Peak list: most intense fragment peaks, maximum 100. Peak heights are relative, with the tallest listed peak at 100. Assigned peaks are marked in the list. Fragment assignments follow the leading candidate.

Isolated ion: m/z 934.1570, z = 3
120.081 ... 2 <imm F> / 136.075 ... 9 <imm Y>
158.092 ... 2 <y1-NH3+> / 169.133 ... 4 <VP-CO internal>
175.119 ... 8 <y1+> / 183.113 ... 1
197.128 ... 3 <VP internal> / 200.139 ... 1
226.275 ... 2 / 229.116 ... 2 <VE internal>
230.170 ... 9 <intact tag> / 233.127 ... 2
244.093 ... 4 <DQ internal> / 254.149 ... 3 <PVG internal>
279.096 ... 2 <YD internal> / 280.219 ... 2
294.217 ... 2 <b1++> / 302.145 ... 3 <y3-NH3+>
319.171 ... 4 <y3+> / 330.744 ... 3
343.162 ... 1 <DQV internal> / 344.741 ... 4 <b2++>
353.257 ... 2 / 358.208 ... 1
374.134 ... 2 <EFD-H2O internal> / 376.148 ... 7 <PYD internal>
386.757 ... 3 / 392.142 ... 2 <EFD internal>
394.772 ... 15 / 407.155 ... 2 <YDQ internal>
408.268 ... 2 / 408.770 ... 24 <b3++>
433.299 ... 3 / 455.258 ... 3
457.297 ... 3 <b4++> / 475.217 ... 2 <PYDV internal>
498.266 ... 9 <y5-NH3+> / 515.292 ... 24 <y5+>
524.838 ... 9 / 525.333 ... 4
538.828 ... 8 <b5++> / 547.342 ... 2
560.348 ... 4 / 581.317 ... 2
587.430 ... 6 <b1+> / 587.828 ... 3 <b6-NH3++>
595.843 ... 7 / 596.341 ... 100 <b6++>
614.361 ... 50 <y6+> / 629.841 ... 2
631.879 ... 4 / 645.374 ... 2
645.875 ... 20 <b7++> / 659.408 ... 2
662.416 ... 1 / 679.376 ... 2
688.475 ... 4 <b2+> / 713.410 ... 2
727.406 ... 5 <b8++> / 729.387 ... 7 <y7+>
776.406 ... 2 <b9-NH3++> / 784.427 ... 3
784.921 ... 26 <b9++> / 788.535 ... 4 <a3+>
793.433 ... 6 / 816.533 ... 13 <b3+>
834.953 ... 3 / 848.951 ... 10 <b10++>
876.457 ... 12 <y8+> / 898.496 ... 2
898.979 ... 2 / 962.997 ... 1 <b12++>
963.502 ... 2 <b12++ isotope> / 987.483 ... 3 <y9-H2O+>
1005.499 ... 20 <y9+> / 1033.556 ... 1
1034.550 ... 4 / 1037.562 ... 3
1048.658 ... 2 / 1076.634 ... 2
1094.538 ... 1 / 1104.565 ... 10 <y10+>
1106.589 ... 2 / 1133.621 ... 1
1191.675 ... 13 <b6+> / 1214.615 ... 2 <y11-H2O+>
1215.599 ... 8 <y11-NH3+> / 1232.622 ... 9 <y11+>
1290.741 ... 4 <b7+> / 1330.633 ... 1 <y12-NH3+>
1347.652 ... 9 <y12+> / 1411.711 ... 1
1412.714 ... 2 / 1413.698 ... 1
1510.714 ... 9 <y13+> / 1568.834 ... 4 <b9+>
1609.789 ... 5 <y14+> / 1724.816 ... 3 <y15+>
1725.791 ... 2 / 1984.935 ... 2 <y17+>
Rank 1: [+229.1629]-K[+229.1629]TQPYDVYDQVEFDVPVGSR
Chance of being right: 99%
Other possibilities: none in contention
Formula: C121[13C]8H196N28[15N]2O39 | Monoisotopic mass: 2799.4485 Da | Precursor error: +0.2 ppm | Matched intensity: 81% | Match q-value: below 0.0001 | Protein: NADH dehydrogenase [ubiquinone] iron-sulfur protein 2, mitochondrial (NDUFS2, O75306) | Taxon: Homo sapiens | Neutral mass: 2799.449 Da | Residues the ladder does not order: P16-V17, G18-S19

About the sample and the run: Taxon: Homo sapiens. Conditions of this sample: strain: SaOS-2; material: osteosarcoma cells; tmt mix: MST4 overexpression and empty vector control, three replicates each. Cleaved with trypsin. Fragmentation by HCD; spectra measured on Orbitrap Fusion.